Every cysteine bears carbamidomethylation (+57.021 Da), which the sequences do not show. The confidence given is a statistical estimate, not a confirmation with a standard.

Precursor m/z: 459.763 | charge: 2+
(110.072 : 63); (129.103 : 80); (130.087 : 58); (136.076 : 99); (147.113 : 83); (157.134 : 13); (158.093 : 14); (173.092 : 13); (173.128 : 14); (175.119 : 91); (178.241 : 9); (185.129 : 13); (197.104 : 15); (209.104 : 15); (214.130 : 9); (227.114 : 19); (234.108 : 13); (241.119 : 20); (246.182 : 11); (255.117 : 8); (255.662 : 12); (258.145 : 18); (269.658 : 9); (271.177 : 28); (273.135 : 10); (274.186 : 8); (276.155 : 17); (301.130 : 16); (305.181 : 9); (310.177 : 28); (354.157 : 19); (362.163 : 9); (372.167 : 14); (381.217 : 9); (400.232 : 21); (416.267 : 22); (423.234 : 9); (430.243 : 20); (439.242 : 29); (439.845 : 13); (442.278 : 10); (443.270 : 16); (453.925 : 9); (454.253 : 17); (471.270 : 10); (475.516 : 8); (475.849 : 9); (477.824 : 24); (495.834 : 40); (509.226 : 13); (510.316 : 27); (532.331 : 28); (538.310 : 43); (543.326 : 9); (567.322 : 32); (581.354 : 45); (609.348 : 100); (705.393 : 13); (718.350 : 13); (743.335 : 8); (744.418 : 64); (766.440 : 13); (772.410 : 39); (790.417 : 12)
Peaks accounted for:
m/z 147.113: y1
m/z 310.177: y2
m/z 381.217: y3
m/z 705.393: y6
m/z 214.130: b2
m/z 439.242: b4
m/z 538.310: b5
m/z 269.658: b5(2+)
m/z 609.348: b6
m/z 305.181: b6(2+)
m/z 772.410: b7
m/z 129.103: y1-18
m/z 130.087: y1-17
m/z 197.104: b2-17
m/z 510.316: a5
m/z 581.354: a6
m/z 744.418: a7
m/z 136.076: imm(Y)
Sequence: GRPQVAYK (prob. 98%)
PTMs: none | Elemental formula: C41H67N13O11 | Monoisotopic mass: 917.5083 Da | Explained intensity: 48% | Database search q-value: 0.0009 | Residues whose order the peaks leave open: G1-R2, P3-Q4

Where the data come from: Taxonomy: Moorella thermoacetica ATCC 39073. Sample conditions: strain: ATCC 39073. The peptides result from digestion with trypsin. Recorded with HCD fragmentation (instrument: Orbitrap Fusion Lumos).